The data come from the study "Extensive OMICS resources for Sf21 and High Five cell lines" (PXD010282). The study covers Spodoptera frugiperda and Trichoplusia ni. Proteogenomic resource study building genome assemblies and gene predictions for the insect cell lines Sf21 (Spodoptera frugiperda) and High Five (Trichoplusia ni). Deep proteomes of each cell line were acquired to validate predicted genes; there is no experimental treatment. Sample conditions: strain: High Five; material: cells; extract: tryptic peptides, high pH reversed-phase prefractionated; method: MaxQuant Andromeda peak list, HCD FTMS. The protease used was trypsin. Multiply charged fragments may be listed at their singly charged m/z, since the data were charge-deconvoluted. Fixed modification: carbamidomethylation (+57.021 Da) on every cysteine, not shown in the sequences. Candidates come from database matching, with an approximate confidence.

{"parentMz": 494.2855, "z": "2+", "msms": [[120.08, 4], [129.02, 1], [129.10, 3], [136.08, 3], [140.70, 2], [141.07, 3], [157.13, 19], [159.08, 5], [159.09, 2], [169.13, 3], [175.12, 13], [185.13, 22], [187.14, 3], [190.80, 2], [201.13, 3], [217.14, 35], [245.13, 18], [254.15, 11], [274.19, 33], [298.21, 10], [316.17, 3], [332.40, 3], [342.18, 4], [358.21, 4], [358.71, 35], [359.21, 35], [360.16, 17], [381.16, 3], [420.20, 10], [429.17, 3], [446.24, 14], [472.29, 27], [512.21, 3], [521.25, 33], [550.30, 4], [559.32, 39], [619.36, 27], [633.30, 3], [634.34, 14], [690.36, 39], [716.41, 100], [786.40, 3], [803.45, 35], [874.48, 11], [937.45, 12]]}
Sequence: LALMLGDVR, 0.35; else LALMIGDVR, 0.30; else IALMIGDVR, 0.30
Neutral mass: 986.556 Da
Interpreted peaks (best match): y1 at 175.12 | y2 at 274.19 | y4 at 446.24 | y5 at 559.32 | y6 at 690.36 | y7 at 803.45 | y8 at 874.48 | b2 at 185.13 | b3 at 298.21 | a2 at 157.13 | internal-ALM at 316.17 | internal-LML at 358.21